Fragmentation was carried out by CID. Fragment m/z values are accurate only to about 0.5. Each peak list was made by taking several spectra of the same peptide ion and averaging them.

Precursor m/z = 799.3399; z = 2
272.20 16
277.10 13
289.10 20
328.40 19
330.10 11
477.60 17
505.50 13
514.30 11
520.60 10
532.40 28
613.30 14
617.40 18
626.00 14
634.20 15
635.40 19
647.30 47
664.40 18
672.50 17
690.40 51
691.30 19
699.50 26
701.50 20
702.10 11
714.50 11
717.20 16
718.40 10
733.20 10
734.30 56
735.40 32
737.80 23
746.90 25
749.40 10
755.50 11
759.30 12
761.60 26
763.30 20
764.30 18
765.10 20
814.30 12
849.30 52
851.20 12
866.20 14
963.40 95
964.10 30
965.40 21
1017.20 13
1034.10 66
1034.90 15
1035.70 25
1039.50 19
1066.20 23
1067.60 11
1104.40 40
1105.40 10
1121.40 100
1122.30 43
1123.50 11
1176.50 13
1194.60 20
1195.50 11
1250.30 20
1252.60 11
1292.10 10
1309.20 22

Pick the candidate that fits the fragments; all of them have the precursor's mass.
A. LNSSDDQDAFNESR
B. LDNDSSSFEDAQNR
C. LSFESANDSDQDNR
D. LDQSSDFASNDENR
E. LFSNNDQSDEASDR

C

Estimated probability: 99%
Fragment annotation:
289.10	y2
330.10	b3-H2O
514.30	y4-H2O
532.40	y4
626.00	y11 2+
635.40	b6
647.30	y5
690.40	y12-H2O 2+
699.50	y12 2+
717.20	y6-NH3
734.30	y6
735.40	y6 iso1
749.40	b7
849.30	y7
963.40	y8
1034.10	y9
1034.90	y9 iso1
1066.20	b10
1104.40	y10-NH3
1105.40	y10-NH3 iso1
1121.40	y10
1122.30	y10 iso1
1176.50	b11-H2O
1194.60	b11
1195.50	b11 iso1
1250.30	y11